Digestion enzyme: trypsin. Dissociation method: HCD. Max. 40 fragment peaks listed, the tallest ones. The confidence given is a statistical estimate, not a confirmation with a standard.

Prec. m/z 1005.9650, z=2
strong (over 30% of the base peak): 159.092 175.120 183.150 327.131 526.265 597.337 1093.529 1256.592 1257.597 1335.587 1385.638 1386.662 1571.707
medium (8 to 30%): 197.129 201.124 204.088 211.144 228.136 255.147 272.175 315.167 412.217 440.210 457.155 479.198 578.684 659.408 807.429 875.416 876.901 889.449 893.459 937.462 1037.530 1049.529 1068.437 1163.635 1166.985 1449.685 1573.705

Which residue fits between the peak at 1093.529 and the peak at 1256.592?
For a gap of 163.063, the match is tyrosine (Y), with residue mass 163.063.

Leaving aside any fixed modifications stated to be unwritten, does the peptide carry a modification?
No modification to report.

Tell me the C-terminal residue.
That is arginine (R).

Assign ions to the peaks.
175.12 is y1, 597.34 is y5, 889.45 is y7, 1093.53 is y9, 1256.59 is y10, 1385.64 is y11, 1571.71 is y12, 327.13 is b3, 440.21 is b4, 412.22 is a4, 526.27 is internal PIWE, 159.09 is imm(W), 1257.60 is y10+i

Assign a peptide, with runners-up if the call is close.
1. NDPIWEYGFYEPPVER (confidence 99%)

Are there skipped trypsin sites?
Count: 0.

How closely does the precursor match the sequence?
The m/z should be 1005.9652 in theory, so the error is -0.2 ppm.